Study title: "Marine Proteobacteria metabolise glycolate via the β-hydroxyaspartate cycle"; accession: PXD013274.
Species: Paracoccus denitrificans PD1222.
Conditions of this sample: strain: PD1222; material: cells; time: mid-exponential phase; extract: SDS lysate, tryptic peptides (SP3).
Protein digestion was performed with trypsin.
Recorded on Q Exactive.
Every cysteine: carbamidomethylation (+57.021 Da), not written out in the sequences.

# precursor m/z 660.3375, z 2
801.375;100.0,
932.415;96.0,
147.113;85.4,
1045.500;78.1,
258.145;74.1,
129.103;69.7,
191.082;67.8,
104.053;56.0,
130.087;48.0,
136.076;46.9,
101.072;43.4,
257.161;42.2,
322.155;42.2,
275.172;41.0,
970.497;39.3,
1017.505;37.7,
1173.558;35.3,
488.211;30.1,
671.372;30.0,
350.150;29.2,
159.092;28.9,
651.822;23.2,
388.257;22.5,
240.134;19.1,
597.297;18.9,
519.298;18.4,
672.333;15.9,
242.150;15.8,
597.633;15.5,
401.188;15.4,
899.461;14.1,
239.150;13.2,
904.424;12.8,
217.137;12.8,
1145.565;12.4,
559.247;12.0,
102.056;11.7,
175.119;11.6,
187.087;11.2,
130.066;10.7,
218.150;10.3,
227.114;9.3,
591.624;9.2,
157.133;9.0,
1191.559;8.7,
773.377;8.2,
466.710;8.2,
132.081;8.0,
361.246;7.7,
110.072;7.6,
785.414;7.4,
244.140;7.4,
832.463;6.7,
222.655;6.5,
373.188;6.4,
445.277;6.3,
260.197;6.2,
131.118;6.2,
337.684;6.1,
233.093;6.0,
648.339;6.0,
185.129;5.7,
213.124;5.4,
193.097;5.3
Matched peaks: 101.072 (Imm-Q); 102.056 (Imm-E); 104.053 (Imm-M); 129.103 (y(1)-H2O); 130.087 (y(1)-NH3); 147.113 (y(1)); 157.133 (int. AL-CO); 185.129 (int. AL); 227.114 (b(2)-NH3); 242.150 (int. LQ); 244.140 (b(2)); 257.161 (y(2)-H2O); 258.145 (y(2)-NH3); 275.172 (y(2)); 373.188 (int. MLQ); 388.257 (y(3)); 401.188 (b(7)(2+)); 466.710 (b(8)(2+)); 488.211 (b(4)); 519.298 (y(4)); 559.247 (b(5)); 648.339 (y(5)); 651.822 (precursor-NH3(2+)); 672.333 (b(6)); 773.377 (a(7)); 801.375 (b(7)); 832.463 (y(7)); 904.424 (a(8)); 932.415 (b(8)); 1017.505 (a(9)); 1045.500 (b(9)); 1145.565 (a(10)); 1173.558 (b(10))
Rank 1: SREDALEMLQK
How sure: high
Next best: none
Formula: C54H94N16O20S; Calculated mass: 1318.6551 Da; Error: +4.0 ppm; Share of listed intensity explained: 67%; Bond coverage: 8 of 10; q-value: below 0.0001; Organism: Paracoccus denitrificans